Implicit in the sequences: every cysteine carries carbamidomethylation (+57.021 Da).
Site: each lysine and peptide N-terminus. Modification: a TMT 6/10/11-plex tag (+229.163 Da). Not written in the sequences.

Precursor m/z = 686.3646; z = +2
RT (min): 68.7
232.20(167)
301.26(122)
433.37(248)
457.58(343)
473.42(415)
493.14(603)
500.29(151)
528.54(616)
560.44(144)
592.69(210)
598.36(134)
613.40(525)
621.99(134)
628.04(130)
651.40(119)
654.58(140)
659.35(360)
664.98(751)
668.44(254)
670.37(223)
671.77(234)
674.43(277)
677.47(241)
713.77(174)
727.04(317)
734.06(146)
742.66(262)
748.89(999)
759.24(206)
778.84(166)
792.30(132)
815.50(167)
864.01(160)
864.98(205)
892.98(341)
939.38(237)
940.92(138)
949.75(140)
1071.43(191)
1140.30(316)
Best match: AAQLPWEDGR (0.90)
Modifications: only the fixed ones | Theoretical neutral mass: 1370.7146 Da | Backbone bonds with an ion: 4 of 9 | Protein: Beta-1,4-galactosyltransferase 7 (B4GALT7, Q9UBV7) | Location: 8-17 | Taxon: Homo sapiens | Measured neutral mass: 1370.715 Da | Residues the ladder does not order: A2-Q3, P5-D8, G9-R10
Peak labels:
ion	m/z
y2	232.20
b1	301.26
b3	500.29
b4	613.40
parent-H2O++	677.47
y6	759.24
y9	1071.43
b8	1140.30

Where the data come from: The sample originates from Homo sapiens. The sample: run type: fraction series; material: hiPSC-derived pancreatic endocrine cells and adult pancreatic islets (mixed in TMT pool); extract: basic pH reversed-phase peptide fraction. Protease for the digest: trypsin. Spectra were acquired by CID fragmentation; the instrument was Orbitrap Fusion. Fragment masses are of low resolution, good to about 0.5 m/z.